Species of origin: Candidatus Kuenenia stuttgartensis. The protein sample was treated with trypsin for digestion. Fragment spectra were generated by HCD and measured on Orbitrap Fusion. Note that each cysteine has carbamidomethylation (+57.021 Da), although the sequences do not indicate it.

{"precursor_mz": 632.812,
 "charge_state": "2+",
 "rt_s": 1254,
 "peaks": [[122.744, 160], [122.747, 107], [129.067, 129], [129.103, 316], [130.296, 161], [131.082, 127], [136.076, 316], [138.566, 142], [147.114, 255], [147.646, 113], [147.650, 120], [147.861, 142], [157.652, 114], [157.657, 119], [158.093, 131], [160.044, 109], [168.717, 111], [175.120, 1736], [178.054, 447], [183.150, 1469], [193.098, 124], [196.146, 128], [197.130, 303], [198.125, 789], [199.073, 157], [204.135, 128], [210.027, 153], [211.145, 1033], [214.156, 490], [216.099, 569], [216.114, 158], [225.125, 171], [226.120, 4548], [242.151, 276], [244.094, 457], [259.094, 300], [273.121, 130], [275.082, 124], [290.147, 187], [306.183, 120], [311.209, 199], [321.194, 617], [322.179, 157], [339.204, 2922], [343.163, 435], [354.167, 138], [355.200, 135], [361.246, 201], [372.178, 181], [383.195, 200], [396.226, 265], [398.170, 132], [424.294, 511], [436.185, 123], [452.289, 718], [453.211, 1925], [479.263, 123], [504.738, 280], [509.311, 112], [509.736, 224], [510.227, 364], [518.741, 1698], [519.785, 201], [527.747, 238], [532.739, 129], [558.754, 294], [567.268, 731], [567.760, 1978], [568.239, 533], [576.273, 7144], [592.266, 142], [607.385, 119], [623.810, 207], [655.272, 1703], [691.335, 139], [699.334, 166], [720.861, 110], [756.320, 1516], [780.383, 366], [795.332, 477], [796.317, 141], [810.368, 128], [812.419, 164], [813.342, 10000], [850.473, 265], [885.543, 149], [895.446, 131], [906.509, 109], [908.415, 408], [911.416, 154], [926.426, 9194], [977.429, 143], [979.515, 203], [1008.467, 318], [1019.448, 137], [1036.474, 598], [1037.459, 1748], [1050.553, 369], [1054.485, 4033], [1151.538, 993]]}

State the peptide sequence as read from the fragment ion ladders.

The 2+ precursor ion, m/z 632.812, has neutral mass 1263.609 Da.

y ions: C-terminus first, starting mass water plus a proton (19.018):
y1 175.120: +156.102 = R
y2 290.147: +115.027 = D
y3 453.211: +163.064 = Y
y4 568.239: +115.028 = D
y5 655.272: +87.033 = S
y6 756.320: +101.048 = T
y7 813.342: +57.022 = G
y8 926.426: +113.084 = L/I
y9 1054.485: +128.059 = Q
y10 1151.538: +97.053 = P
What remains between the final y ion and the whole peptide (MH+)? 113.08 = L/I

b ladder, read from the N-terminal end, beginning with a proton (1.007):
b2 211.145: +210.138 = possibly L/I + P (order not shown)
b3 339.204: +128.059 = Q
b4 452.289: +113.085 = L/I
b5 509.311: +57.022 = G
b ion 812.419: +303.108 = an unassigned stretch
Step from the final b ion to the whole peptide (MH+ - H2O): 434.19 = an unassigned stretch

The match is the peptide LPQLGTSDYDR. Its calculated mass is 1263.610 Da. The steps do not tell L from I, so the letters chosen there are not shown by the ladders.

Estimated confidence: confident, 99%
Fragment annotation: 175.120 y1; 290.147 y2; 453.211 y3; 568.239 y4; 655.272 y5; 756.320 y6; 813.342 y7; 926.426 y8; 1054.485 y9; 527.747 y9(2+); 1151.538 y10; 576.273 y10(2+); 211.145 b2; 339.204 b3; 452.289 b4; 509.311 b5; 812.419 b8; 158.093 y1-NH3; 273.121 y2-NH3; 436.185 y3-NH3; 795.332 y7-H2O; 796.317 y7-NH3; 398.170 y7-H2O(2+); 908.415 y8-H2O; 1036.474 y9-H2O; 1037.459 y9-NH3; 518.741 y9-H2O(2+); 567.268 y10-H2O(2+); 567.760 y10-NH3(2+); 321.194 b3-H2O; 322.179 b3-NH3; 183.150 a2; 311.209 a3; 424.294 a4; 623.810 precursor-H2O(2+); 198.125 internal PQ-CO; 214.156 internal QL-CO; 226.120 internal PQ; 242.151 internal QL; 396.226 internal PQLG; 136.076 immonium Y